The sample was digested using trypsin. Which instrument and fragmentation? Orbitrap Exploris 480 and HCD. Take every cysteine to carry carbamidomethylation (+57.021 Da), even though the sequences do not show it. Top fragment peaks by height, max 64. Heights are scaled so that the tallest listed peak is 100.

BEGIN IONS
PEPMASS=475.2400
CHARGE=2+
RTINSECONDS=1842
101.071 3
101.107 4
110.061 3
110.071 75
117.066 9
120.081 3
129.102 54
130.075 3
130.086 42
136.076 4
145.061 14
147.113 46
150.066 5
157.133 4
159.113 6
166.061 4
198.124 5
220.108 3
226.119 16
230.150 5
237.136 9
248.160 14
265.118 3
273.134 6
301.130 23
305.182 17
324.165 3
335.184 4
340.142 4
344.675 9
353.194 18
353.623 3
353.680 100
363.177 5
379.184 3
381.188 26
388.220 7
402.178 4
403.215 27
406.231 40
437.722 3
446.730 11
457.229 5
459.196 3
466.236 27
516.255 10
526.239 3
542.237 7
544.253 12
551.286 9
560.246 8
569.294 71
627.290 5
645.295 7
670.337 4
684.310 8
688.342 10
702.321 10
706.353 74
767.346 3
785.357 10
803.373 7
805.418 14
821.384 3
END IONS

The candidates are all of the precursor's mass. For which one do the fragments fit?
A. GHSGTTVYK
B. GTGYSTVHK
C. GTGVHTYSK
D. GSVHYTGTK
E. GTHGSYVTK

Best fit: D

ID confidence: 99%
Peaks accounted for:
  147.113 y1
  248.160 y2
  305.182 y3
  406.231 y4
  569.294 y5
  706.353 y6
  353.680 y6++
  805.418 y7
  403.215 y7++
  446.730 y8++
  145.061 b2
  381.188 b4
  544.253 b5
  645.295 b6
  702.321 b7
  803.373 b8
  129.102 y1-H2O
  130.086 y1-NH3
  230.150 y2-H2O
  388.220 y4-H2O
  551.286 y5-H2O
  688.342 y6-H2O
  344.675 y6-H2O++
  437.722 y8-H2O++
  226.119 b3-H2O
  363.177 b4-H2O
  526.239 b5-H2O
  627.290 b6-H2O
  684.310 b7-H2O
  785.357 b8-H2O
  117.066 a2
  353.194 a4
  516.255 a5
  466.236 precursor-H2O++
  237.136 internal-VH
  265.118 internal-YT
  273.134 internal-HY-CO
  301.130 internal-HY
  324.165 internal-SVH
  402.178 internal-HYT
  459.196 internal-HYTG
  101.107 K immonium
  110.071 H immonium
  136.076 Y immonium